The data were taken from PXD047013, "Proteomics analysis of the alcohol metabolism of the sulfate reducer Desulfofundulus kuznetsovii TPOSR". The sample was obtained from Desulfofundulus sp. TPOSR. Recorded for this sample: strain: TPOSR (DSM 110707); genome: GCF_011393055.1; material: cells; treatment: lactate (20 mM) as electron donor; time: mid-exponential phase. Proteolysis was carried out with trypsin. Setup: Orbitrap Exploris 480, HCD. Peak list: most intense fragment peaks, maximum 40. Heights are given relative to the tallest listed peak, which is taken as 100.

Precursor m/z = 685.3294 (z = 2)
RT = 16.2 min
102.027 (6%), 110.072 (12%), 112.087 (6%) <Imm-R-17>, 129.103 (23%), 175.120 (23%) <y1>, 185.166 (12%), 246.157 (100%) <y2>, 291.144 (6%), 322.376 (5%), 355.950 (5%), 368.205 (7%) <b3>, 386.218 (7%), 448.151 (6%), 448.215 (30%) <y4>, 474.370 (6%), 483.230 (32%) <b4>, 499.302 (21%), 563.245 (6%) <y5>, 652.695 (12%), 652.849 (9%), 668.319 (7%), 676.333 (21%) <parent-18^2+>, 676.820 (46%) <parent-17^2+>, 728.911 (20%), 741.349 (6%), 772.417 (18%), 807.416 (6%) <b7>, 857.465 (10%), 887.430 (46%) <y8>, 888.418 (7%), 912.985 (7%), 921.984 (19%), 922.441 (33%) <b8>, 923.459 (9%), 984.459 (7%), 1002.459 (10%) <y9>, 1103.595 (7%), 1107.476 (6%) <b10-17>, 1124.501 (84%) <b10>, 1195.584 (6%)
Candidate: PNRDPLNDSDAR
Probability: 99%
Error: +4.4 ppm
Explained intensity: 64%
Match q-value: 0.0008
From protein: CRISPR-associated protein, Csh2 family (SAMN02745219_03416, A0A1M6MEL9)
Location: 19-30
Cleavage: one end was not made by the enzyme